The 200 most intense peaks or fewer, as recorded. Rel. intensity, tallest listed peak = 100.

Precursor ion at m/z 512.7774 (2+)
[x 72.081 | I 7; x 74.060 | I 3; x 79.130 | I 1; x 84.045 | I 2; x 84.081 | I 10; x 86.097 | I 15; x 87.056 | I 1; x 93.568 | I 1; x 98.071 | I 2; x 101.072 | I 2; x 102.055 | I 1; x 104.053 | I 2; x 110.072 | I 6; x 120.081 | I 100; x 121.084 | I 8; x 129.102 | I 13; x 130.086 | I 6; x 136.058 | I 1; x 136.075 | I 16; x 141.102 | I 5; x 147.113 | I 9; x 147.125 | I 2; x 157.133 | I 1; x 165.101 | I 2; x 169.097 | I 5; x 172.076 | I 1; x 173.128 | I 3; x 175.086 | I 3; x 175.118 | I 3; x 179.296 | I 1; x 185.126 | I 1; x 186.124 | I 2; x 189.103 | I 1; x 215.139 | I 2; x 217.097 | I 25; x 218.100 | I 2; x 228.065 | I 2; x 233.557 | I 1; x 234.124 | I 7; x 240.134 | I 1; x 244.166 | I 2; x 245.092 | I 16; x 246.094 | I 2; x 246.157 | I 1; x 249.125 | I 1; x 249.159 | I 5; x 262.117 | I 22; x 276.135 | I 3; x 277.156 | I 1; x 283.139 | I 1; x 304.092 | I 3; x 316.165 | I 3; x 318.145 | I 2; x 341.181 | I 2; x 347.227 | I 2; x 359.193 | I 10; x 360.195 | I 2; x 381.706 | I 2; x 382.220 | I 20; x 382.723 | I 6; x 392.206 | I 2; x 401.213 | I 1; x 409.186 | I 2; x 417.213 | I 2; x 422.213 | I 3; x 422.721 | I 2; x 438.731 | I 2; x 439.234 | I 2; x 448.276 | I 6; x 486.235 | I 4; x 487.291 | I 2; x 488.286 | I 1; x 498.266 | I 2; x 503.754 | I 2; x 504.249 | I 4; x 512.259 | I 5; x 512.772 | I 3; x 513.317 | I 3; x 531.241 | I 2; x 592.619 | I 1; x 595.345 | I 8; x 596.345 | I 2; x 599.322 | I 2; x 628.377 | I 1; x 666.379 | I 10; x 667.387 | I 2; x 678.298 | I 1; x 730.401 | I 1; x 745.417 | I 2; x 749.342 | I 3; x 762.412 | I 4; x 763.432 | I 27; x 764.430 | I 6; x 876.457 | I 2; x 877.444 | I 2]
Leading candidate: FNPAFTSIK (99%)
Mods: none
Order taken from the database: F1-N2, S7-I8
Annotated peaks: 147.113 = y1, 347.227 = y3, 448.276 = y4, 595.345 = y5, 666.379 = y6, 763.432 = y7, 382.220 = y7 2+, 262.117 = b2, 129.102 = y1-H2O, 130.086 = y1-NH3, 745.417 = y7-H2O, 245.092 = b2-NH3, 234.124 = a2, 512.772 = precursor 2+, 141.102 = internal PA-CO, 169.097 = internal PA, 283.139 = internal NPA, 316.165 = internal PAF, 417.213 = internal PAFT, 74.060 = imm T, 84.081 = imm K-NH3, 86.097 = imm L/I, 87.056 = imm N, 120.081 = imm F, 121.084 = imm F iso1, 246.094 = b2-NH3 iso1, 382.723 = y7 2+ iso1, 596.345 = y5 iso1, 667.387 = y6 iso1, 764.430 = y7 iso1

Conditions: Sample: Maribacter sp. MAR_2009_72. The study asks how particle-associated Maribacter strains degrade laminarin without a canonical polysaccharide utilization locus. Maribacter sp. MAR_2009_72 was grown on limiting casamino acids alone or with added laminarin, glucose or galactose, in triplicate cultures, and whole-cell proteomes were compared. Experimental condition: strain: MAR_2009_72 (DSM 29384); material: cells; medium: HaHa_100V with 0.3 g/L casamino acids; treatment: galactose; dose: 2 g/L; time: harvest at OD600 0.25. Proteins were proteolysed with trypsin. The fragmentation method was HCD, and the measurements were made on Q Exactive HF.